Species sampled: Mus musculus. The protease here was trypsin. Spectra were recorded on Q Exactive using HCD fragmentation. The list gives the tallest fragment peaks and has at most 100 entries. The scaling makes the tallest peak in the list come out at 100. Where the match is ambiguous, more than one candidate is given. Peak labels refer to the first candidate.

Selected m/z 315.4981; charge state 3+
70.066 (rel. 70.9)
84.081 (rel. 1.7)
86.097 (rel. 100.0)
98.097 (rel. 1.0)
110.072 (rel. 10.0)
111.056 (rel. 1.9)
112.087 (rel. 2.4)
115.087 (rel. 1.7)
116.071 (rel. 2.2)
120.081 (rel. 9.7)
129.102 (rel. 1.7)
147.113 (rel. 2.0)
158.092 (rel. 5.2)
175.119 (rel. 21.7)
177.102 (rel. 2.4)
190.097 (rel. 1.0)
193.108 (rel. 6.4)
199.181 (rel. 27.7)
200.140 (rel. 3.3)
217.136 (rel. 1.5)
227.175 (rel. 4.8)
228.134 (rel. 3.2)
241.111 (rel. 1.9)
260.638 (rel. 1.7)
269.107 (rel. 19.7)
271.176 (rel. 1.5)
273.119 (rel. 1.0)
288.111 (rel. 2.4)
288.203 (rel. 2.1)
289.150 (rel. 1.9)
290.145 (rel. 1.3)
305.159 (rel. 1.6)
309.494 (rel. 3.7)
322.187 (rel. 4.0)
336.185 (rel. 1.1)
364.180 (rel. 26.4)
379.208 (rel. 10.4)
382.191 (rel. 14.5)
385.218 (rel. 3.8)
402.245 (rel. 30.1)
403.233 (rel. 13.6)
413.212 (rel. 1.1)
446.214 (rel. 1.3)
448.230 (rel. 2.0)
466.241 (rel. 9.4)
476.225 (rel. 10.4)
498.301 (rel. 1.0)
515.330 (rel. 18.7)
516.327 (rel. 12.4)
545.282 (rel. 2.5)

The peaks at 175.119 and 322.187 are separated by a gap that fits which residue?
A gap of 147.068 fits phenylalanine (F), residue mass 147.068.

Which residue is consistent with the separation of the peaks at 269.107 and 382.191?
The observed gap, 113.084, agrees with the residue mass of leucine or isoleucine (L/I), 113.084.

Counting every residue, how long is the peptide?
Residues: 8.

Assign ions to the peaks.
y1 +R = 175.119; y2 +F = 322.187; y3 +G = 379.208; y4 +S = 466.241; b2 +HM = 269.107; b3 +L = 382.191; y1-NH3 = 158.092; y2-NH3 = 305.159; y4-H2O = 448.230; y5-H2O = 545.282; b3-H2O = 364.180; a2 = 241.111; parent-H2O^3 = 309.494; imm(P) = 70.066; imm(L/I) = 86.097; imm(H) = 110.072; imm(R-NH3) = 112.087; imm(F) = 120.081

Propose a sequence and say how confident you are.
HMLPSGFR
Chance of being right: 99%

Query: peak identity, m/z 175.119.
The peak at m/z 175.119 comes from y1, that is, the last residue (R), charge 1+.

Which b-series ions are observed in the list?
b2 and b3.

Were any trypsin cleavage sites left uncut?
Missed cleavages: none.